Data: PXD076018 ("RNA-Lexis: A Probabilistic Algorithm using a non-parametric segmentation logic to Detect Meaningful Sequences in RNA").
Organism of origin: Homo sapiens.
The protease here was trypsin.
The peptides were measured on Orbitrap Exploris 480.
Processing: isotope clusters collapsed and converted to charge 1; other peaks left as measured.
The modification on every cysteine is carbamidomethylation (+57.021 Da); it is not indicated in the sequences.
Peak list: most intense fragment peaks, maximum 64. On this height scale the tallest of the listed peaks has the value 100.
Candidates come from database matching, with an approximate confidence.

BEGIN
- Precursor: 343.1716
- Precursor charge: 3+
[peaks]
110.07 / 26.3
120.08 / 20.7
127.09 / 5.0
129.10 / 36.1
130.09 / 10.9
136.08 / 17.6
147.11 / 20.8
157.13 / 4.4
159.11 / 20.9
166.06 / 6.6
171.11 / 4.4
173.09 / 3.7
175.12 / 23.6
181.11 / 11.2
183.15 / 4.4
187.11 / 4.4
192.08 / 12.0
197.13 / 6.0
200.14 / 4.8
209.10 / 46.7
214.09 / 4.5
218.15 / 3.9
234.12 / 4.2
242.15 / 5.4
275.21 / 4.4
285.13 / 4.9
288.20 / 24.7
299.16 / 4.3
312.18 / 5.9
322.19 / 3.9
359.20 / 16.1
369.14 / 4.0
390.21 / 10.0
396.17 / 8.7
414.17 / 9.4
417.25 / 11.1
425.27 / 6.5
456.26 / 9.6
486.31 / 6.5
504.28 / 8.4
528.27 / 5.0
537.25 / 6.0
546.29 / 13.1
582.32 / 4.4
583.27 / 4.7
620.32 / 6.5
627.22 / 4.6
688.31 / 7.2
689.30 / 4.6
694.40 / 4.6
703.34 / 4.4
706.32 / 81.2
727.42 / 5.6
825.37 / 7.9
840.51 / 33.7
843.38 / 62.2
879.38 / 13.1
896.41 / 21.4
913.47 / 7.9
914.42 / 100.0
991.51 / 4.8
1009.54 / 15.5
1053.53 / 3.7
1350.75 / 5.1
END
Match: LAHCEELR
Match probability: 99%
Elemental formula: C42H70N14O14S; Theoretical neutral mass: 1026.4917 Da; Cleavages seen: 7 of 7; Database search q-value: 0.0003; Precursor neutral mass: 1026.493 Da; Order not fixed by the main ion series: none
Matched peaks: 110.07 is imm. H, 157.13 is a2, 175.12 is y1, 181.11 is int(AH-CO), 209.10 is int(AH), 288.20 is y2, 322.19 is b3, 369.14 is int(AHC), 417.25 is y3, 546.29 is y4, 688.31 is y5-H2O, 689.30 is y5-NH3, 706.32 is y5, 825.37 is y6-H2O, 843.38 is y6, 896.41 is y7-H2O, 914.42 is y7